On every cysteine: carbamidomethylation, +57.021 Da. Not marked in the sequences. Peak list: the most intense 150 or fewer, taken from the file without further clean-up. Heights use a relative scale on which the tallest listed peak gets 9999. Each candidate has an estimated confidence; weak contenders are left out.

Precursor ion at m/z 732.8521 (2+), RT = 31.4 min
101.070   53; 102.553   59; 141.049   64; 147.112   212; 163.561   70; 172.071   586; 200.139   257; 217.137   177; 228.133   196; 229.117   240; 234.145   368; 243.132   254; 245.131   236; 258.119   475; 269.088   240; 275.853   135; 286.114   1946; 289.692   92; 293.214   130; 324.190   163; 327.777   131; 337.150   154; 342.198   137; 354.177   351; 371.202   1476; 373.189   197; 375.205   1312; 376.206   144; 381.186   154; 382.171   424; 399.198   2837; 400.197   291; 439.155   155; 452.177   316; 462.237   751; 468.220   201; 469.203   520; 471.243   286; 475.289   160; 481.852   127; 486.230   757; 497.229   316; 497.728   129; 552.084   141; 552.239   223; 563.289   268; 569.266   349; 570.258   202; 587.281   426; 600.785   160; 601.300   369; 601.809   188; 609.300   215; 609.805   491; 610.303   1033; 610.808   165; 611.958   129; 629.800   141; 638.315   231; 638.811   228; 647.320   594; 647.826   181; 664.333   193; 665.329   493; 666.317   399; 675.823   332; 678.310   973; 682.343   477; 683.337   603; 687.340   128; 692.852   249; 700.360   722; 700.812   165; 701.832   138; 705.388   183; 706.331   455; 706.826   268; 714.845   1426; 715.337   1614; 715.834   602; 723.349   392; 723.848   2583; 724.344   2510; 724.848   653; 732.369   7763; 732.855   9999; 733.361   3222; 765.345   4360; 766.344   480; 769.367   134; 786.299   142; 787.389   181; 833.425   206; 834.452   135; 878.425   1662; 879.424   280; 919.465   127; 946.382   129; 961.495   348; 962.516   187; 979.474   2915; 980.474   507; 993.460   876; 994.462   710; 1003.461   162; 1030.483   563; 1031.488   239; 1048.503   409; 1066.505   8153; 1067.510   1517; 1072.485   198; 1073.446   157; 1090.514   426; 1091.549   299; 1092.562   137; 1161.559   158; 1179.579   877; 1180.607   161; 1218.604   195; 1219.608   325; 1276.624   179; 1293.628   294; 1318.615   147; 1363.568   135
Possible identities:
- GNNLSTISDTSPMK: 99%
Modifications: none; Calculated mass: 1463.6926 Da; Precursor mass error: -2.0 ppm; Intensity explained: 67%; Observed mass: 1463.690 Da
Labelled peaks:
y1: 147.112
y3: 375.205
y4: 462.237
y5: 563.289
y6: 678.310
y7: 765.345
y8: 878.425
y9: 979.474
y10: 1066.505
y11: 1179.579
y12: 1293.628
y12^2+: 647.320
b2: 172.071
b3: 286.114
b4: 399.198
b5: 486.230
b6: 587.281
b7: 700.360
b8: 787.389
b10: 1003.461
y10-18: 1048.503
y12-18^2+: 638.315
b3-17: 269.088
b4-18: 381.186
b4-17: 382.171
b5-18: 468.220
b5-17: 469.203
b6-18: 569.266
b6-17: 570.258
b7-18: 682.343
b7-17: 683.337
b11-18: 1072.485
a3: 258.119
a4: 371.202
p-18^2+: 723.848
p^2+: 732.855
internal NL-28: 200.139
internal NL: 228.133
y3 iso1: 376.206
b4 iso1: 400.197
y12-18^2+ iso1: 638.811
y12^2+ iso1: 647.826
p-18^2+ iso1: 724.344
p-18^2+ iso2: 724.848
p^2+ iso1: 733.361
y7 iso1: 766.344
y8 iso1: 879.424
y9 iso1: 980.474
y10 iso1: 1067.510

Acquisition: Sample conditions: run type: standard. Fragmentation type: HCD. Source: synthetic peptides.